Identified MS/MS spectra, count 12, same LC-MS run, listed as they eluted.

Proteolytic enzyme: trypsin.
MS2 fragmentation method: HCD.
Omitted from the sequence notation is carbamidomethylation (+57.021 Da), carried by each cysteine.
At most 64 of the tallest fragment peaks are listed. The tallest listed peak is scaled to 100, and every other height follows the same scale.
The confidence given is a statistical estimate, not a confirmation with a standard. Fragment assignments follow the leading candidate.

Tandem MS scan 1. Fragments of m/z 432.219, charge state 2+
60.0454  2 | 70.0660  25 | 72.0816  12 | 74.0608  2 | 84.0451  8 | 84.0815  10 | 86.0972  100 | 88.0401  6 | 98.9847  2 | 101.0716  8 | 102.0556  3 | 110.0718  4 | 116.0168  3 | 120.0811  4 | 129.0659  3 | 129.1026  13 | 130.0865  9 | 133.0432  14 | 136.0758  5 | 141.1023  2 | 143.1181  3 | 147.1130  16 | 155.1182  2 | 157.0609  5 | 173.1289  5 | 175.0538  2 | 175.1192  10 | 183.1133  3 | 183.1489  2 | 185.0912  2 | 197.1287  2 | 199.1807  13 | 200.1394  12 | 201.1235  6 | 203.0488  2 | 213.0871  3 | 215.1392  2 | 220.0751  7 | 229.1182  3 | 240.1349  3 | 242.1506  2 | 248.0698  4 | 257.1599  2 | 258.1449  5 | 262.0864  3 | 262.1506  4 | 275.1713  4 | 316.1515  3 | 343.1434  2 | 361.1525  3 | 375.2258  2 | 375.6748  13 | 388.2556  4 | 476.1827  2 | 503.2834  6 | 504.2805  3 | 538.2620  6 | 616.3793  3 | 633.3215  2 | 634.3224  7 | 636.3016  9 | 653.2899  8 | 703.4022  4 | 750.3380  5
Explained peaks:
* 60.0454 = imm(S)
* 84.0451 = imm(Q-NH3)
* 84.0815 = imm(K-NH3)
* 86.0972 = imm(L/I)
* 88.0401 = imm(D)
* 101.0716 = imm(Q)
* 129.1026 = y1-H2O
* 130.0865 = y1-NH3
* 133.0432 = a1
* 147.1130 = y1
* 173.1289 = SL-CO internal
* 183.1133 = SL-H2O internal
* 201.1235 = SL internal
* 220.0751 = a2
* 229.1182 = LD internal
* 242.1506 = LQ internal
* 248.0698 = b2
* 257.1599 = y2-H2O
* 258.1449 = y2-NH3
* 275.1713 = y2
* 316.1515 = SLD internal
* 343.1434 = b3-H2O
* 361.1525 = b3
* 388.2556 = y3
* 476.1827 = b4
* 503.2834 = y4
* 703.4022 = y6
Call: CSLDLQK, high, 99%
Mods: only the fixed ones

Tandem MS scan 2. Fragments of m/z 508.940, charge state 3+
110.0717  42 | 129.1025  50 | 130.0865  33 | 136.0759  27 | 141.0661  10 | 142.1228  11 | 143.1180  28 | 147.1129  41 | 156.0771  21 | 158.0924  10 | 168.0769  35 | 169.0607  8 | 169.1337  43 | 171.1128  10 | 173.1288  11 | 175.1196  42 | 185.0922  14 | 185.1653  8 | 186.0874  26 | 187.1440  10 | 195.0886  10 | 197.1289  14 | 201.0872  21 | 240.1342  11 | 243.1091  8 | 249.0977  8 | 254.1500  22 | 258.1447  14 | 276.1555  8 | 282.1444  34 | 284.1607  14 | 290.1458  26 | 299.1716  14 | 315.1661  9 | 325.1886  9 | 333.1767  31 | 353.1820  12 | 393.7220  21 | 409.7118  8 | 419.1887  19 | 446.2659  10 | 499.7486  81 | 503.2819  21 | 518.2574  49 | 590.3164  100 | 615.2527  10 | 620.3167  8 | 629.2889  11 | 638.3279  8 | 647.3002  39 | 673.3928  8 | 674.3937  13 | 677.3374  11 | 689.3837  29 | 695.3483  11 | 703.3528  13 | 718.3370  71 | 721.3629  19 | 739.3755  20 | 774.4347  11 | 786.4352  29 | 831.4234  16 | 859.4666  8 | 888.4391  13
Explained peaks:
* 110.0717 = imm(H)
* 129.1025 = y1-H2O
* 130.0865 = y1-NH3
* 147.1129 = y1
* 187.1440 = a2
* 197.1289 = b2-H2O
* 258.1447 = y2-H2O
* 276.1555 = y2
* 284.1607 = PVS internal
* 315.1661 = y3-H2O
* 325.1886 = b3-H2O
* 333.1767 = y3
* 393.7220 = y8²⁺
* 409.7118 = b8-H2O²⁺
* 446.2659 = y4
* 503.2819 = y5
* 590.3164 = y6
* 620.3167 = b6-H2O
* 638.3279 = b6
* 689.3837 = y7
* 721.3629 = b7-H2O
* 739.3755 = b7
* 786.4352 = y8
Call: LTQHGTTPVSGLGEK, high, 99%
Mods: none

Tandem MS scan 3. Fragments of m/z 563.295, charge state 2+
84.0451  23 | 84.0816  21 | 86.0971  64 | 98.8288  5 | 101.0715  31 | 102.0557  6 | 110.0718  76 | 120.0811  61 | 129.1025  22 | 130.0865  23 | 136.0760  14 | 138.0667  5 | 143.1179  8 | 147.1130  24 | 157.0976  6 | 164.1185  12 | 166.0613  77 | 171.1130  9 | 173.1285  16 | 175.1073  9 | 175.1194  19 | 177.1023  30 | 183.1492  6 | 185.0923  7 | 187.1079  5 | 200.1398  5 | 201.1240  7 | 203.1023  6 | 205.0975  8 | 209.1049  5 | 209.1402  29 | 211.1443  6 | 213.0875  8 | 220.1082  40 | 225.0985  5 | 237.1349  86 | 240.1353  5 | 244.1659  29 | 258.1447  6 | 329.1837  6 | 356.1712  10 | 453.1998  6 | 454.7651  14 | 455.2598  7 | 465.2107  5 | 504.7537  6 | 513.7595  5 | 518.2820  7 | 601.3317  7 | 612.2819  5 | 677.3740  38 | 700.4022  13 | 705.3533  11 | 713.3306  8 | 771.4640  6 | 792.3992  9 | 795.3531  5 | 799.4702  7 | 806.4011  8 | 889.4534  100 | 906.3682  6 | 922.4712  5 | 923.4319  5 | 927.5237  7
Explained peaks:
* 86.0971 = imm(L/I)
* 110.0718 = imm(H)
* 120.0811 = imm(F)
* 175.1194 = y1
* 177.1023 = FG-CO internal
* 185.0923 = PD-CO internal
* 205.0975 = FG internal
* 209.1402 = a2
* 213.0875 = PD internal
* 237.1349 = b2
* 504.7537 = y9-H2O²⁺
* 513.7595 = y9²⁺
* 677.3740 = y6
* 792.3992 = y7
* 889.4534 = y8
Call: VHPDFGNALR, high, 99%
Mods: none

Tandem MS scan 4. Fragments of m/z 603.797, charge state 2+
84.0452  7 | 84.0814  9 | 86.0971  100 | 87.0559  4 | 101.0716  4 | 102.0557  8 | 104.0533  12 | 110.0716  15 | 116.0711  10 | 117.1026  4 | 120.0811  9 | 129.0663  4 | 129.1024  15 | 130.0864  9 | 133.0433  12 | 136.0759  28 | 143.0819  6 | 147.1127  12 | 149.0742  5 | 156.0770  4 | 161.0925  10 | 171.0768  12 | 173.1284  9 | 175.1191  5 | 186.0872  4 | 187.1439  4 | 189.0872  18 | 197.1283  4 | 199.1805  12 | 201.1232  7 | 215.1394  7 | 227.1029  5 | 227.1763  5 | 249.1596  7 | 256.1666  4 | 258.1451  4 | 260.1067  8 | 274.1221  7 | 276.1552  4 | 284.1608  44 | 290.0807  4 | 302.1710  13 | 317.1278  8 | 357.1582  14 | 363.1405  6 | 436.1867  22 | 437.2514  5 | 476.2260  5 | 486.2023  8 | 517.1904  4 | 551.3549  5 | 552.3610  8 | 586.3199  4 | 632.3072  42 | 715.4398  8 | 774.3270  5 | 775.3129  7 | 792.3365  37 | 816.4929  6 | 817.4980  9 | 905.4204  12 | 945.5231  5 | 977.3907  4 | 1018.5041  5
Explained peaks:
* 84.0452 = imm(E-H2O)
* 84.0814 = imm(K-NH3)
* 86.0971 = imm(L/I)
* 102.0557 = imm(E)
* 129.1024 = y1-H2O
* 130.0864 = y1-NH3
* 133.0433 = imm(C(cam))
* 147.1127 = y1
* 161.0925 = a2
* 171.0768 = b2-H2O
* 187.1439 = TL-CO internal
* 189.0872 = b2
* 197.1283 = PV internal
* 199.1805 = LI-CO internal
* 215.1394 = TL internal
* 227.1763 = LI internal
* 258.1451 = y2-H2O
* 260.1067 = VC internal
* 274.1221 = IC internal
* 276.1552 = y2
* 284.1608 = b3-H2O
* 290.0807 = CE internal
* 302.1710 = b3
* 357.1582 = CPV internal
* 436.1867 = y3
* 486.2023 = PVCE internal
* 517.1904 = CPVC internal
* 632.3072 = y5
* 774.3270 = y6-H2O
* 775.3129 = y6-NH3
* 792.3365 = y6
* 905.4204 = y7
* 1018.5041 = y8
Call: STLICPVCEK, high, 99%
Mods: only the fixed ones

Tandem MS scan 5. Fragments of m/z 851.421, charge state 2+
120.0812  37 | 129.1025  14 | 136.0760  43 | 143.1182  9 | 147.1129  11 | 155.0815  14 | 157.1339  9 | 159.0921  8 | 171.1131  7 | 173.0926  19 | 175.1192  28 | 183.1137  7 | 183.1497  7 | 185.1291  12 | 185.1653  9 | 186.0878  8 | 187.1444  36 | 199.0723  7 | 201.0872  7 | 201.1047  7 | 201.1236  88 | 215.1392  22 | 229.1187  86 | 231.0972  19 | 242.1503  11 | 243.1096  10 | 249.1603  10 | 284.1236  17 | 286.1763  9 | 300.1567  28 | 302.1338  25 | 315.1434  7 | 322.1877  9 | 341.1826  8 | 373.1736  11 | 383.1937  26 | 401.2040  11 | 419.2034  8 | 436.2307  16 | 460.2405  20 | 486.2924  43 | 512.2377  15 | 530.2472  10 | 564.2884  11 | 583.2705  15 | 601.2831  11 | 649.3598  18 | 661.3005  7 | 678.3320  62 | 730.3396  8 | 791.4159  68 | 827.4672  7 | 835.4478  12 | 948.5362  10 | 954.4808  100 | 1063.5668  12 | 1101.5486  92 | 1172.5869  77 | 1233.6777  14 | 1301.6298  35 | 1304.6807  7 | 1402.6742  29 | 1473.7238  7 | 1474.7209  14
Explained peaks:
* 120.0812 = imm(F)
* 136.0760 = imm(Y)
* 155.0815 = AT-H2O internal
* 157.1339 = LA-CO internal
* 173.0926 = AT internal
* 175.1192 = y1
* 185.1291 = LA internal
* 201.0872 = EA internal
* 201.1236 = a2
* 229.1187 = b2
* 231.0972 = TE internal
* 243.1096 = NQ internal
* 284.1236 = ATE-H2O internal
* 286.1763 = LAT internal
* 300.1567 = b3
* 302.1338 = ATE internal
* 322.1877 = y2
* 373.1736 = ATEA internal
* 383.1937 = b4-H2O
* 401.2040 = b4
* 419.2034 = y3-NH3
* 436.2307 = y3
* 512.2377 = b5-H2O
* 530.2472 = b5
* 564.2884 = y4
* 583.2705 = b6-H2O
* 601.2831 = b6
* 661.3005 = y5-NH3
* 678.3320 = y5
* 730.3396 = b7-H2O
* 791.4159 = y6
* 954.4808 = y7
* 1101.5486 = y8
* 1172.5869 = y9
* 1301.6298 = y10
* 1402.6742 = y11
* 1473.7238 = y12
Call: DLATEAFYINQNFR, high, 99%
Mods: none

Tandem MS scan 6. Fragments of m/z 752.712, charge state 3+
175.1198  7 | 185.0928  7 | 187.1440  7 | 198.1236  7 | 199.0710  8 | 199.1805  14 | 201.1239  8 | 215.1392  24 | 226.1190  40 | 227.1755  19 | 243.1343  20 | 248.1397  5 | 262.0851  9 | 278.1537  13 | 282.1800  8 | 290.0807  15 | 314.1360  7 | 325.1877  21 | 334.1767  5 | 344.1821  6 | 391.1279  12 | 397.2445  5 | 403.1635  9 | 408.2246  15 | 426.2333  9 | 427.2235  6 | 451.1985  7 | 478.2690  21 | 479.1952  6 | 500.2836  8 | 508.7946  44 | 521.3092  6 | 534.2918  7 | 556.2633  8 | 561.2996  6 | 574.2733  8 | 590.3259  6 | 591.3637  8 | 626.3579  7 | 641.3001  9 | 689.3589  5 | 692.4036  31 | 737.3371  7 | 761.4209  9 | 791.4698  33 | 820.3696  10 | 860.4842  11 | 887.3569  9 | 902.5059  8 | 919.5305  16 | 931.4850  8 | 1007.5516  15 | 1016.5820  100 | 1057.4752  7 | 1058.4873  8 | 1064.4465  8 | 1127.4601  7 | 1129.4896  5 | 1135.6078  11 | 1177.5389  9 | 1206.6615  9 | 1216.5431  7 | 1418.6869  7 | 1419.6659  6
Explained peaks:
* 198.1236 = PQ-CO internal
* 201.1239 = VT internal
* 215.1392 = a2
* 226.1190 = PQ internal
* 243.1343 = b2
* 262.0851 = TC internal
* 278.1537 = y2
* 290.0807 = CE internal
* 325.1877 = PQV internal
* 344.1821 = b3
* 391.1279 = TCE internal
* 403.1635 = CEL internal
* 426.2333 = PQVT internal
* 427.2235 = b4-H2O
* 478.2690 = y4
* 500.2836 = y9-NH3²⁺
* 508.7946 = y9²⁺
* 556.2633 = b5-H2O
* 574.2733 = b5
* 692.4036 = y6
* 737.3371 = b6
* 791.4698 = y7
* 820.3696 = b7-H2O
* 902.5059 = y8-NH3
* 919.5305 = y8
* 1016.5820 = y9
* 1127.4601 = b9
Call: LETTEYTCELPQVTISLMK, high, 99%
Mods: only the fixed ones
Likely interfering peptide: VSIAQFVQVAASSAK, charge 2, m/z 753.42; its peaks: y6 534.2918, y8 761.4209, y9 860.4842, y10 1007.5516, y11 1135.6078

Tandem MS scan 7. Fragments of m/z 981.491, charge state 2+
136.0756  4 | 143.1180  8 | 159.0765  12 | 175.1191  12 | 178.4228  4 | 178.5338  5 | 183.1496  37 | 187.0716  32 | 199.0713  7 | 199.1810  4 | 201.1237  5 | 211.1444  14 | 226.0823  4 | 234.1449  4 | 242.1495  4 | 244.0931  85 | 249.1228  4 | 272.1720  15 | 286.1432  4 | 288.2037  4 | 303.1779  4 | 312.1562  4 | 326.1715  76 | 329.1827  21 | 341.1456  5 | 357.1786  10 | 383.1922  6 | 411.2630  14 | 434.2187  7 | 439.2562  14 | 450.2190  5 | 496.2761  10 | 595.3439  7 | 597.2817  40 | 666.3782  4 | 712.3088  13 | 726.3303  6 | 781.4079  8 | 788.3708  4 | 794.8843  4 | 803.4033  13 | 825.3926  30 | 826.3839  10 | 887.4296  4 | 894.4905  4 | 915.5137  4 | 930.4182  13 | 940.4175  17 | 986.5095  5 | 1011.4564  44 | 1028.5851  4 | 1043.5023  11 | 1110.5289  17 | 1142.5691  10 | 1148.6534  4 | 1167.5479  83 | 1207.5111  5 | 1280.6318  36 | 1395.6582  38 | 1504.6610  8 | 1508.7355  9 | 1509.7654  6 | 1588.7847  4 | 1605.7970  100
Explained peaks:
* 136.0756 = imm(Y)
* 159.0765 = a2
* 175.1191 = y1
* 183.1496 = IP-CO internal
* 187.0716 = b2
* 211.1444 = IP internal
* 226.0823 = b3-H2O
* 242.1495 = AGI internal
* 244.0931 = b3
* 303.1779 = y2
* 326.1715 = PID internal
* 329.1827 = a4
* 357.1786 = b4
* 434.2187 = y3
* 439.2562 = IPID internal
* 496.2761 = PIDIG internal
* 595.3439 = PIDIGV internal
* 597.2817 = y4
* 712.3088 = y5
* 794.8843 = y14-NH3²⁺
* 803.4033 = y14²⁺
* 825.3926 = y6
* 940.4175 = y7
* 1011.4564 = y8
* 1110.5289 = y9
* 1167.5479 = y10
* 1280.6318 = y11
* 1395.6582 = y12
* 1508.7355 = y13
* 1605.7970 = y14
Call: DAGIPIDIGVADIDYMQR, high, 99%
Mods: none
Likely interfering peptide: FTGGDENVVIGFFESESK, charge 2, m/z 981.46; its peaks: y2 234.1449, b2 249.1228, y4 450.2190, y6 726.3303, y8 930.4182, y9 1043.5023, y10 1142.5691

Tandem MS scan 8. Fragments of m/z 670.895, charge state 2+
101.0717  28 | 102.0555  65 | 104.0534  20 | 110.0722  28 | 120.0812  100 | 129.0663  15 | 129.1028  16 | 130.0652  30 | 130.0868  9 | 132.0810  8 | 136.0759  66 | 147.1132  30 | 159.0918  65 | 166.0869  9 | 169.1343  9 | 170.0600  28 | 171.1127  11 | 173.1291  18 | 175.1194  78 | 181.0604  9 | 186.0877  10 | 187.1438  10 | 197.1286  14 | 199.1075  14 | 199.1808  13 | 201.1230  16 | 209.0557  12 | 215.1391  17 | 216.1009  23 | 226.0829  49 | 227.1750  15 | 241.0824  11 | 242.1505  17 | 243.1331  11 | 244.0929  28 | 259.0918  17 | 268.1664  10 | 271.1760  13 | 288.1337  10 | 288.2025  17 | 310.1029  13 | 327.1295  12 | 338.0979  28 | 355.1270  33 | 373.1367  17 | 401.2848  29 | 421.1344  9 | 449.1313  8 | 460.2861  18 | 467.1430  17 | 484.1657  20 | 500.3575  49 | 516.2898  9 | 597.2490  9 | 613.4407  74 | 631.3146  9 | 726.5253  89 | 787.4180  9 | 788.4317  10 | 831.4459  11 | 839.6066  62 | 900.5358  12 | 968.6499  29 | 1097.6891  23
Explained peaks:
* 102.0555 = a1
* 175.1194 = y1
* 199.1808 = LL-CO internal
* 215.1391 = EL-CO internal
* 216.1009 = a2
* 226.0829 = b2-H2O
* 227.1750 = LL internal
* 241.0824 = EE-H2O internal
* 243.1331 = EL internal
* 244.0929 = b2
* 259.0918 = EE internal
* 271.1760 = y2-NH3
* 288.2025 = y2
* 355.1270 = b3-H2O
* 373.1367 = b3
* 401.2848 = y3
* 484.1657 = b4-H2O
* 500.3575 = y4
* 597.2490 = b5-H2O
* 613.4407 = y5
* 726.5253 = y6
* 839.6066 = y7
* 968.6499 = y8
* 1097.6891 = y9
Call: ENEELLLVLLR, high, 99%
Mods: none

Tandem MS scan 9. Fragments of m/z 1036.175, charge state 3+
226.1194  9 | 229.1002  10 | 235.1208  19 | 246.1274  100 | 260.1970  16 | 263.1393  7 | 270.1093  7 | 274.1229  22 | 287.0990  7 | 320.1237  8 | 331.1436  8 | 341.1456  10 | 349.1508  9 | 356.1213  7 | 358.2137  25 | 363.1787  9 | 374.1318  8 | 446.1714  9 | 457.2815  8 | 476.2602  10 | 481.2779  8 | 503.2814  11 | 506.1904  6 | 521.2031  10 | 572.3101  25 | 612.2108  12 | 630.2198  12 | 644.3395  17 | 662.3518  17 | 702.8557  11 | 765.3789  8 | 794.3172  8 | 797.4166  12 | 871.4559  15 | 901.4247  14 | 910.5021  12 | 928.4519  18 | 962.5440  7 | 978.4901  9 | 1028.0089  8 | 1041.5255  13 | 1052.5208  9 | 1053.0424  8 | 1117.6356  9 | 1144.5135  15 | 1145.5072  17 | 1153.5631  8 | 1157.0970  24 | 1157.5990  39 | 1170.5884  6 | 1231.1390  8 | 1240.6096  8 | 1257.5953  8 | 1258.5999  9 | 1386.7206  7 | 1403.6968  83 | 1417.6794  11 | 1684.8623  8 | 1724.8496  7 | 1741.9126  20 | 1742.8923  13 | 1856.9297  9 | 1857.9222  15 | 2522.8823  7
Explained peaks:
* 226.1194 = GPA internal
* 235.1208 = PH internal
* 246.1274 = a2
* 260.1970 = y2
* 270.1093 = DGP internal
* 274.1229 = b2
* 287.0990 = GDN internal
* 331.1436 = b3
* 341.1456 = DGPA internal
* 349.1508 = NSF internal
* 358.2137 = FPL internal
* 363.1787 = PHQ internal
* 374.1318 = GDNS internal
* 446.1714 = b4
* 457.2815 = PLFV internal
* 476.2602 = IPHQ internal
* 503.2814 = y4
* 506.1904 = FDQD internal
* 572.3101 = PLFVD internal
* 630.2198 = b6-NH3
* 765.3789 = y6
* 794.3172 = b7
* 871.4559 = y15²⁺
* 928.4519 = y7
* 978.4901 = y17²⁺
* 1041.5255 = y8
* 1157.0970 = y20²⁺
* 1157.5990 = y20²⁺ M+1
* 1403.6968 = y11
* 1684.8623 = y14
* 1724.8496 = y15-NH3
* 1741.9126 = y15
* 1856.9297 = y16
* 1857.9222 = y16 M+1
Call: CIGDNSFPLFVDGPAIPHQIYFDQDIK, high, 99%
Mods: only the fixed ones

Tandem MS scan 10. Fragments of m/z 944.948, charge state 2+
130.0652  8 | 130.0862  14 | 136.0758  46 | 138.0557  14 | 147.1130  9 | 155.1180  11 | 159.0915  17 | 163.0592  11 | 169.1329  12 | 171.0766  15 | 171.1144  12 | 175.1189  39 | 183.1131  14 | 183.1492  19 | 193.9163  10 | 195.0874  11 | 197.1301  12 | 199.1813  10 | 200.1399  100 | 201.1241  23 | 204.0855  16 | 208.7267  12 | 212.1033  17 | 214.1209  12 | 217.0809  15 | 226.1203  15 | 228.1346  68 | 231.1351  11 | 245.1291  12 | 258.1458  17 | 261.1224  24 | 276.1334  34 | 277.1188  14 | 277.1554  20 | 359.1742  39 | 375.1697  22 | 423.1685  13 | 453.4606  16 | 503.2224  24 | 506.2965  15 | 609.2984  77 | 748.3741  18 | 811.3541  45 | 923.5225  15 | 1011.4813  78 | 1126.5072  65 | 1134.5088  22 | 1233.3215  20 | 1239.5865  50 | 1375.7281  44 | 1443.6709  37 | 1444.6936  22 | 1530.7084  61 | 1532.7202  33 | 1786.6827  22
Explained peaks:
* 175.1189 = y1
* 183.1131 = SI-H2O internal
* 200.1399 = a2
* 201.1241 = SI internal
* 217.0809 = DT internal
* 228.1346 = b2
* 277.1188 = FE internal
* 359.1742 = b3
* 423.1685 = MSGF internal
* 503.2224 = b5
* 609.2984 = y5
* 811.3541 = y7
* 1011.4813 = y9
* 1126.5072 = y10
* 1239.5865 = y11
* 1443.6709 = y13
* 1530.7084 = y14
Call: NLMSGFLDSISDTGFER, fairly high, 90%
Mods: none

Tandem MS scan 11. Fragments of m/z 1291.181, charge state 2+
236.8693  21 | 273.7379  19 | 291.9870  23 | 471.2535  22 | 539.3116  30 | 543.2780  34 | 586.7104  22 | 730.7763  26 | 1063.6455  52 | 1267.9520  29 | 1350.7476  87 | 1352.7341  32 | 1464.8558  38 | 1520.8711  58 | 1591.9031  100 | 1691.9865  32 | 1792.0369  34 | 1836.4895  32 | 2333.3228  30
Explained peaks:
* 539.3116 = y4
* 543.2780 = b5
* 1063.6455 = y9
* 1350.7476 = y12
* 1520.8711 = y14
* 1591.9031 = y15
* 1792.0369 = y17
Call: LSDNISCTVAGITADANILINHLR, fairly high, 90%
Mods: only the fixed ones

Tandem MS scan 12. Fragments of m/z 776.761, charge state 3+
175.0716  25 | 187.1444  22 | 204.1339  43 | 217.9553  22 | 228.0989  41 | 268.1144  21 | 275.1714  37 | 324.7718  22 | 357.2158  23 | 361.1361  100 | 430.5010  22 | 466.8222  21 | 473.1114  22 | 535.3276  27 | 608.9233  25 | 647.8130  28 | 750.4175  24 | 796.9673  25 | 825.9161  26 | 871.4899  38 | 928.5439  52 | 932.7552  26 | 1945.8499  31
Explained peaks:
* 175.0716 = b2
* 204.1339 = y2
* 228.0989 = b3-H2O
* 275.1714 = y3
* 361.1361 = b4
* 535.3276 = y5
* 750.4175 = y7
* 871.4899 = y16²⁺
Call: SSADIIDVIGLHLLMTNFLAGK, fairly high, 90%
Mods: none